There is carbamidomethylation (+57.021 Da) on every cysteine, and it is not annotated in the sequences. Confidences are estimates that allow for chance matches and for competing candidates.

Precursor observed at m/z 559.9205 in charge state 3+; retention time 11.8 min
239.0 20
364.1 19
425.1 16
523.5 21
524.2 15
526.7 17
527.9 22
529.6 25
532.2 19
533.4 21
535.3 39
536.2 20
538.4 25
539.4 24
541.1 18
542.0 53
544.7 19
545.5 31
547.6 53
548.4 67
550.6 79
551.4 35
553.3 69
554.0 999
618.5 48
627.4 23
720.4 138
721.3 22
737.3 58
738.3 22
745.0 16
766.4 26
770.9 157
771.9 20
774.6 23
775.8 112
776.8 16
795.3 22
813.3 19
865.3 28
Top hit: HTGEQPYKCNVCGK
P(correct): 98%
Monoisotopic mass: 1676.7399 Da
Precursor error: -0.1 ppm
Share of listed intensity explained: 65%
Backbone bonds with an ion: 7 of 13
Precursor neutral mass: 1676.740 Da
Peptide ends: one end was not made by the enzyme
Order not fixed by the main ion series: G3-E4, P6-Y7, C9-G13
Peaks accounted for: 239.0 (b2), 535.3 (b5-H2O), 553.3 (b5), 554.0 (precursor-H2O+++), 627.4 (y10++), 720.4 (y12++), 737.3 (y6), 738.3 (y6 M+1), 766.4 (b13++), 770.9 (y13++), 813.3 (b7), 865.3 (y7)

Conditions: Recorded for this sample: run type: standard; material: synthetic tryptic peptide pool. Note that the data were acquired on Orbitrap Fusion ETD with CID fragmentation. The fragment scans are low resolution (about ±0.5 m/z). Sample: chemically synthesised peptides.